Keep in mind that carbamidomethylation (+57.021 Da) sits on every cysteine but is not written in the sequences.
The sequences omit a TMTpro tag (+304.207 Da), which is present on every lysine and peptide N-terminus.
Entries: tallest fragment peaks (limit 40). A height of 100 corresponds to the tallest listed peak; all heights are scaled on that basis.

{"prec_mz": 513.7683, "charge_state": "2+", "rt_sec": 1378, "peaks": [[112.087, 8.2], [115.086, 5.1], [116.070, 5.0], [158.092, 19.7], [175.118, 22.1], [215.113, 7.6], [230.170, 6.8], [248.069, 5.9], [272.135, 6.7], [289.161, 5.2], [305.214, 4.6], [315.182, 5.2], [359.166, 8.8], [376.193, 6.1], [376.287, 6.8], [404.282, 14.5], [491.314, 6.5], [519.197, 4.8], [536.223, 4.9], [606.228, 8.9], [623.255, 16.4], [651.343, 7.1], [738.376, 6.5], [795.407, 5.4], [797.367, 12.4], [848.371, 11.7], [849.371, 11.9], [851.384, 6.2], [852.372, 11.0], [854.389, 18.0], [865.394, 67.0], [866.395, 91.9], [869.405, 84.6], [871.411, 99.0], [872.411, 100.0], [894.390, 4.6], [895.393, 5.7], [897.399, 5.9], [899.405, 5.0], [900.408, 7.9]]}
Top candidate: VSCSGGR (prob. 99%)
Molecular formula: C34[13C]7H72N12[15N]2O14S | Monoisotopic mass: 1025.5249 Da | Precursor mass error: -2.7 ppm | Backbone bonds with an ion: 5 of 6 | Taxon: Homo sapiens | Order not fixed by the main ion series: none
Matched peaks:
mz,ion
112.09,imm. R-NH3
158.09,y1-NH3+
175.12,y1+
215.11,y2-NH3+
272.14,y3-NH3+
289.16,y3+
305.21,whole tag
359.17,y4-NH3+
376.19,y4+
376.29,a1+
404.28,b1+
491.31,b2+
519.20,y5-NH3+
536.22,y5+
606.23,y6-NH3+
623.26,y6+
651.34,b3+
738.38,b4+

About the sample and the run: The origin of the sample is Homo sapiens. Protease: trypsin. Precursors were fragmented using HCD; instrument: Orbitrap Exploris 480.